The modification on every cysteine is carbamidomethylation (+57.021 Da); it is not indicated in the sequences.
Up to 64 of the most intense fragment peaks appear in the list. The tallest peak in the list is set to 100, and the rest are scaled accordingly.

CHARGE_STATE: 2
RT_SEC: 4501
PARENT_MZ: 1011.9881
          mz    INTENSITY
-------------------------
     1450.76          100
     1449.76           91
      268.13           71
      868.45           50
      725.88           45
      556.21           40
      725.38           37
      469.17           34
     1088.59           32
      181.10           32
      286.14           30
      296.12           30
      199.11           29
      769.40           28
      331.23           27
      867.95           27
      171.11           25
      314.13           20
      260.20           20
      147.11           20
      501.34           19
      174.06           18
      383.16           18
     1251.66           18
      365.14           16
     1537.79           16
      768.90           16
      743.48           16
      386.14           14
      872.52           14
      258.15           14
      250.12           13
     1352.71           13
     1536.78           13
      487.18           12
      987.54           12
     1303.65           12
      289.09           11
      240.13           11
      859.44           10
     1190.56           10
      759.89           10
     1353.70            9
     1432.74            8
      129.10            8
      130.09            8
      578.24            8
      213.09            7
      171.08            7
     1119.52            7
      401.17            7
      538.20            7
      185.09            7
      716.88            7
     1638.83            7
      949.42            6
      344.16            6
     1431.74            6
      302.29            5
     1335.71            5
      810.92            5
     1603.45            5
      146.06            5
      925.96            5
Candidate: [+42.0106]-MDPTSPTYTDEK[+114.0429]GLALK
Chance of being right: 99%
PTMs: acetylation on the N-terminus and a diglycine remnant of ubiquitin on K12 | Calculated mass: 2021.9616 Da | Precursor mass error: +0.0 ppm | Backbone bonds with an ion: 15 of 16 | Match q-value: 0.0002
Peak assignments:
129.10 → y1-H2O
130.09 → y1-NH3
146.06 → a1
147.11 → y1
171.11 → internal GL
174.06 → b1
181.10 → internal PT-H2O
185.09 → internal SP
199.11 → internal PT
213.09 → internal DP
260.20 → y2
268.13 → internal PTS-H2O
286.14 → internal PTS
289.09 → b2
296.12 → internal DPT-H2O
314.13 → internal DPT
331.23 → y3
386.14 → b3
401.17 → internal DPTS
469.17 → b4-H2O
487.18 → b4
501.34 → y5
556.21 → b5-H2O
578.24 → internal PTYTD
725.38 → y12^2
725.88 → y12^2 M+1
743.48 → y6
759.89 → y13-H2O^2
768.90 → y13^2
769.40 → y13^2 M+1
867.95 → y15^2
868.45 → y15^2 M+1
872.52 → y7
987.54 → y8
1088.59 → y9
1251.66 → y10
1352.71 → y11
1431.74 → y12-H2O
1432.74 → y12-NH3
1449.76 → y12
1450.76 → y12 M+1
1536.78 → y13
1537.79 → y13 M+1

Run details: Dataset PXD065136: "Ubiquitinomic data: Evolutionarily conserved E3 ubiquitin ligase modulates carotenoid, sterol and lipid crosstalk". The biological source of the sample is Phaffia rhodozyma. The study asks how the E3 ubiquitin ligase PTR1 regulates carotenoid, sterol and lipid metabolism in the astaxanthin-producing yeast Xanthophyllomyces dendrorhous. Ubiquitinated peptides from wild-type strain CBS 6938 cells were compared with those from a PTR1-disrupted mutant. Conditions of this sample: strain: CBS 6938; genotype: wild type; material: cells; time: 12 h culture; extract: K-ε-GG ubiquitin remnant peptide enrichment. Proteolysis was carried out with trypsin. Fragment spectra were generated by HCD and measured on Q Exactive HF-X.